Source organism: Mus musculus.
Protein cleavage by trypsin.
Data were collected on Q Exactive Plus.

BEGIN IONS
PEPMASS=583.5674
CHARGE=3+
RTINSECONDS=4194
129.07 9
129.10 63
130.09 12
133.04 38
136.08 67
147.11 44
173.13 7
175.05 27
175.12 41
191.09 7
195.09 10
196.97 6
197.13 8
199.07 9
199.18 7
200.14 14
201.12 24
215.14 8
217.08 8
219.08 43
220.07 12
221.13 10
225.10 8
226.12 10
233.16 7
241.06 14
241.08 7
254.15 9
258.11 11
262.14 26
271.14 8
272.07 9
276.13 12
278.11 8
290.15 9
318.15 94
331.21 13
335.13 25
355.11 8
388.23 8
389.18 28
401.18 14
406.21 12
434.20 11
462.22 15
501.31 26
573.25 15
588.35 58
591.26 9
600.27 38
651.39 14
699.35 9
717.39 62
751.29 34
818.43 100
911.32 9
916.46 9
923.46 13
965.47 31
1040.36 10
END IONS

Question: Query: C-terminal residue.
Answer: K (lysine).

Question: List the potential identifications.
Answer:
#1 YNGVFQEC[Carbamidomethyl]C[Carbamidomethyl]Q[Deamidated]AEDK | 0.99

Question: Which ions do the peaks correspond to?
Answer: y1-H2O at 129.10 | y1-NH3 at 130.09 | immonium C(cam) at 133.04 | immonium Y at 136.08 | y1 at 147.11 | y2 at 262.14 | int. NGV at 271.14 | b2 at 278.11 | b3 at 335.13 | a4 at 406.21 | b4 at 434.20 | y4 at 462.22 | y5-H2O at 573.25 | y5 at 591.26 | y6 at 751.29 | y7 at 911.32 | y8 at 1040.36

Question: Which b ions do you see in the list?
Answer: b2, b3 and b4.